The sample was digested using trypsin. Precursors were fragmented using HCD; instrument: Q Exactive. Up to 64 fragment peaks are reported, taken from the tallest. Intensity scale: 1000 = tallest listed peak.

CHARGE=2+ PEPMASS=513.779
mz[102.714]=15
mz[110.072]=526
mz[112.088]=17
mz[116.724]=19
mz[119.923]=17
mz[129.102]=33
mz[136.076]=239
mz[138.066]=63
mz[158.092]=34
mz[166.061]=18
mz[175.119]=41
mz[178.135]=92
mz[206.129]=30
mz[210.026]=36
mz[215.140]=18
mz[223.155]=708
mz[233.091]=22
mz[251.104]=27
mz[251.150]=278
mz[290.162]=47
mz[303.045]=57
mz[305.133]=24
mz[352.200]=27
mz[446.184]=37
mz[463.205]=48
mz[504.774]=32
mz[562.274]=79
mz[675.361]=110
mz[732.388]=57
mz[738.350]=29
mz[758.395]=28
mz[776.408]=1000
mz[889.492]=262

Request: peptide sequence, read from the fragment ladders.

Converting the precursor at m/z 513.779 (2+) to neutral mass gives 1025.543 Da.

y ions read from the C-terminal end; the starting point is water plus a proton (19.018):
y1 175.119: +156.101 = R
y? 463.205: +288.086 = possibly C(+57.02) + Q
y? 562.274: +99.069 = V
y? 675.361: +113.087 = L/I
y? 776.408: +101.047 = T
y? 889.492: +113.084 = L/I
The last y ion falls 137.06 short of MH+, which corresponds to H

b fragments, read from the N-terminus, starting with one proton (1.007):
b2 251.150: +250.143 = possibly H + L/I
b3 352.200: +101.050 = T

Combined: HLTLV[288.086 Da]R. These steps give only the mass of each gap. L is written for L/I.

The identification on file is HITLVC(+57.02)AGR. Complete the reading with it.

Gap 288.086 -> C(+57.02)AG (288.089)
Its calculated mass is 1025.544 Da, and the precursor gives 1025.543.

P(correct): 99%
Matched peaks: immonium H = 110.072, immonium R-17 = 112.088, y1-17 = 158.092, y1 = 175.119, internal-IT = 215.140, a2 = 223.155, b2 = 251.150, b3 = 352.200, y4-17 = 446.184, y4 = 463.205, parent-18^2 = 504.774, y5 = 562.274, y6 = 675.361, y7-18 = 758.395, y7 = 776.408, y8 = 889.492